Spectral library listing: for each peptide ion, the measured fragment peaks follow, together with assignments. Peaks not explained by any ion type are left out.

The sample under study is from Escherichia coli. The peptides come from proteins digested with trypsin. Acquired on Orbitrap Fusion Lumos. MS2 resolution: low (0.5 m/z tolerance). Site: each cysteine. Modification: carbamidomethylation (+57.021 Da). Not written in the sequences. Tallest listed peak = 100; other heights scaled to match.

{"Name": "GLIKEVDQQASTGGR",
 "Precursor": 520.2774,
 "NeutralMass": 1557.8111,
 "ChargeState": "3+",
 "peak_list": {"143.11": [70, "a2"], "157.07": [23, "y1-18"], "171.13": [38, "b2"], "175.13": [54, "y1"], "284.13": [25, "b3"], "289.16": [21, "y3"], "339.17": [23, "y7^2+"], "390.12": [51, "y4"], "460.16": [21, "y9^2+ or y5-17"], "477.22": [100, "y5"], "548.26": [91, "y6"], "549.23": [24, "y6 M+1"], "585.24": [17, "b11^2+"], "640.33": [28, "b6"], "676.35": [22, "y7"], "755.48": [31, "b7"]}}
Match confidence: 99%

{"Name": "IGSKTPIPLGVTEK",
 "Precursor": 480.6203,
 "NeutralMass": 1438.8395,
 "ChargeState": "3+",
 "peak_list": {"129.11": [100, "y1-18"], "147.13": [47, "y1"], "171.07": [20, "b2"], "240.13": [21, "b3-18"], "258.07": [32, "b3"], "276.08": [18, "y2"], "377.23": [45, "y3"], "386.19": [14, "b4"], "487.30": [36, "b5"], "533.24": [53, "y5"], "584.24": [14, "b6"], "646.32": [33, "y6"], "697.35": [15, "b7"], "743.34": [63, "y7"], "744.27": [23, "y7 M+1"]}}
Match confidence: 99%